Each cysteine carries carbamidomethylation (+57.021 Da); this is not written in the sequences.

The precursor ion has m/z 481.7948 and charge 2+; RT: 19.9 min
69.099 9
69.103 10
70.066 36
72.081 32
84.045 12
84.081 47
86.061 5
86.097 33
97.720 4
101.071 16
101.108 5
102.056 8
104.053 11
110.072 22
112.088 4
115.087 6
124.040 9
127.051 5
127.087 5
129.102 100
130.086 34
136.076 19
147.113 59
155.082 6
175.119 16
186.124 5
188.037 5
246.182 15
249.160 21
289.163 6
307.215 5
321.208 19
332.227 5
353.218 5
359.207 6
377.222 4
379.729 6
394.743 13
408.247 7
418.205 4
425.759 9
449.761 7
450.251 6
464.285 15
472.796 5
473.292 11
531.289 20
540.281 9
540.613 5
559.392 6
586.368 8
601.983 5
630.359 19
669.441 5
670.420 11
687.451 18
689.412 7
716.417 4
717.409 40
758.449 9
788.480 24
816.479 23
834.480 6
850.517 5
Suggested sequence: KRTTVMVK [high, 95%]
PTMs: none; Formula: C41H79N13O11S; Precursor error: +0.8 ppm; Intensity explained: 46%; Bonds covered: 4 of 7; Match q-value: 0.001; From protein: Alpha-2-macroglobulin (A2M, P01023); Protein positions: 116-123; Neutral mass: 961.575 Da
Peak identities:
- 147.113: y1
- 246.182: y2
- 377.222: y3
- 834.480: y7
- 586.368: b5
- 717.409: b6
- 359.207: b6^2+
- 816.479: b7
- 129.102: y1-18
- 130.086: y1-17
- 101.108: a1
- 689.412: a6
- 788.480: a7
- 72.081: Imm-V
- 84.081: Imm-K-17
- 104.053: Imm-M
- 112.088: Imm-R-17

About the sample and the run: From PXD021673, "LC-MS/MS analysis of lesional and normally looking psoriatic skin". Source species: Homo sapiens. Sample details: material: healthy skin; clinical group: healthy volunteer. The digest was prepared with trypsin. The peptide ions were fragmented by HCD; the mass spectrometer was Q Exactive.